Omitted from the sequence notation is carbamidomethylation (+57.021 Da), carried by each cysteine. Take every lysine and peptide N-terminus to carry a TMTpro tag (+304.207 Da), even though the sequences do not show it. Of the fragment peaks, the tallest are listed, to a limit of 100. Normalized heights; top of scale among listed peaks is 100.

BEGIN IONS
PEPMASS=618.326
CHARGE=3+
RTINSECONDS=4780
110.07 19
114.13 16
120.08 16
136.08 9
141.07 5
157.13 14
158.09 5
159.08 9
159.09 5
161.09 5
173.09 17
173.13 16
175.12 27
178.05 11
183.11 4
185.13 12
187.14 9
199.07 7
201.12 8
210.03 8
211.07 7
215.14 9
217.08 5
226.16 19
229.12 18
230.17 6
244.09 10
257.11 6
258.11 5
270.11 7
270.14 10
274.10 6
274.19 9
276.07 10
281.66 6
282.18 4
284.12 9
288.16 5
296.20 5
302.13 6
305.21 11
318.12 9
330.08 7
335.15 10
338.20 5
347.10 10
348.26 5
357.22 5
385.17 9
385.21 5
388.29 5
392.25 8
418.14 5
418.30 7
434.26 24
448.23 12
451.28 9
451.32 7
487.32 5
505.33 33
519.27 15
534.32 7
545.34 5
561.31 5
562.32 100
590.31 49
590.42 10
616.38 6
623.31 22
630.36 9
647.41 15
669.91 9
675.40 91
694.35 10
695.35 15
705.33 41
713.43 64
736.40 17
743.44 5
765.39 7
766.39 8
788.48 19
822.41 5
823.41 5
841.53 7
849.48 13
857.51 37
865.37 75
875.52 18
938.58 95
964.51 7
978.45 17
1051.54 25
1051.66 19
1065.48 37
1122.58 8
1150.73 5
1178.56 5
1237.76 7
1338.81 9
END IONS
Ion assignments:
| m/z | ion |
|---|---|
| 562.32 | b2 |
| 675.40 | b3 |
| 865.37 | y7 |
| 590.31 | y5 |
| 705.33 | y6 |
| 857.51 | b5-H2O |
| 1065.48 | y9 |
| 175.12 | y1 |
| 434.26 | b1 |
| 788.48 | b4 |
| 875.52 | b5 |
| 978.45 | y8 |
| 173.13 | internal LS-CO |
| 519.27 | y4 |
| 647.41 | a3 |
| 157.13 | internal AL-CO |
| 185.13 | internal AL |
| 448.23 | y3 |
| 305.21 | cleaved tag |
| 276.07 | internal CD |
| 335.15 | y2 |
| 347.10 | internal CDA |
| 318.12 | y2-NH3 |
| 201.12 | internal LS |
| 534.32 | a2 |
| 1178.56 | y10 |
| 418.14 | internal CDAA |
| 158.09 | y1-NH3 |
| 258.11 | internal DAA |
| 183.11 | internal LS-H2O |
Top candidate: EQLLSICDAALCR - 99%
Mods: only the fixed ones
Elemental formula: C71[13C]7H134N20[15N]2O25S2
Theoretical neutral mass: 1851.9507 Da
Explained intensity: 47%
Bonds covered: 12 of 12
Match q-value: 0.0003
From protein: Single-strand selective monofunctional uracil DNA glycosylase (Smug1, Q6P5C5)
Protein positions: 190-202
Protein's organism: Mus musculus
Stretches of unproven order: none

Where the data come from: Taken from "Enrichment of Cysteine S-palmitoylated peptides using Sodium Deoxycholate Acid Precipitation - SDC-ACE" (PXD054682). Organisms in this study: Acyrthosiphon pisum and Mus musculus. Conditions of this sample: material: tissue membrane protein fraction (pooled TMT mix of six tissues); tmt channels: kidney, heart, brain, liver, brown adipose tissue, white adipose tissue (2 replicates each), tissue mixture; extract: SDC-ACE enriched de-palmitoylated peptides; method: TMTpro labelling, high pH RP fractionation, Orbitrap Exploris 480, HCD; fraction: high pH fraction 05. The digesting enzyme was trypsin. Frag. method: HCD.